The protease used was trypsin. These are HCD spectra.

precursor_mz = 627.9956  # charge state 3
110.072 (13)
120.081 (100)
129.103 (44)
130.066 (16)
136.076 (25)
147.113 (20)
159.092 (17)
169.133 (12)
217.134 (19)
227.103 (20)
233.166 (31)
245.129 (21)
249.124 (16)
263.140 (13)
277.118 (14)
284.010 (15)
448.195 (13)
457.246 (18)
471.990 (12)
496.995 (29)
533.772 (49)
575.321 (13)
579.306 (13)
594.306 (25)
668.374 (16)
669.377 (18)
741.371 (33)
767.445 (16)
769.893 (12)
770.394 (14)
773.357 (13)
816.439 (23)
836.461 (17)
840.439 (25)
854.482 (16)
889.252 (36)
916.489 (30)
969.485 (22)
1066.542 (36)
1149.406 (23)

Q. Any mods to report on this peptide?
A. Nope.

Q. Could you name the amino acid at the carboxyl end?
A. Lysine, written K.

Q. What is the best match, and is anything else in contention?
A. FPVKWSAPEVFHYFK (0.99)

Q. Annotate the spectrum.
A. 110.072 is immonium H; 120.081 is immonium F; 129.103 is y_1-18; 136.076 is immonium Y; 147.113 is y_1; 159.092 is immonium W; 217.134 is a_2; 227.103 is PE internal; 245.129 is b_2; 457.246 is y_3; 533.772 is y_8^2; 594.306 is y_4; 669.377 is PVKWSA internal; 741.371 is y_5; 769.893 is y_12^2; 770.394 is y_12^2+i; 816.439 is b_7; 840.439 is y_6; 969.485 is y_7; 1066.542 is y_8